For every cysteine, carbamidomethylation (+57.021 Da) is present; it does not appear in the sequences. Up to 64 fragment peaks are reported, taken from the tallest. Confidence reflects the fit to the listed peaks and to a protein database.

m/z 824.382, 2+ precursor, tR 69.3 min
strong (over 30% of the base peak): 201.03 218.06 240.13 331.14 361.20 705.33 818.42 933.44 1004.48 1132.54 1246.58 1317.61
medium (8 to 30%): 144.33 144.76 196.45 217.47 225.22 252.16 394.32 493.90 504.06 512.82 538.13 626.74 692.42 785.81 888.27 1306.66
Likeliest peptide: GCLANQADLNTEWR
Reliability: 99%
Mods: only the fixed ones; Formula: C68H106N22O24S; Calculated mass: 1646.7471 Da; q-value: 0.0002; Source protein: Glypican-1 (GPC1, A0A671XN67); Position in protein: 277-290
Ions assigned: y8+ 1004.48 | b2+ 218.06 | y2+ 361.20 | y7+ 933.44 | y6+ 818.42 | b3+ 331.14 | y9+ 1132.54 | y5+ 705.33 | y11+ 1317.61 | y10+ 1246.58

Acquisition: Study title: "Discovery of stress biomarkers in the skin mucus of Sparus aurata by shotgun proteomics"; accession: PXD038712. Taxonomy: Sparus aurata. Recorded for this sample: material: skin mucus; treatment: hypoxia. Digested with trypsin. The measurements were made on Q Exactive.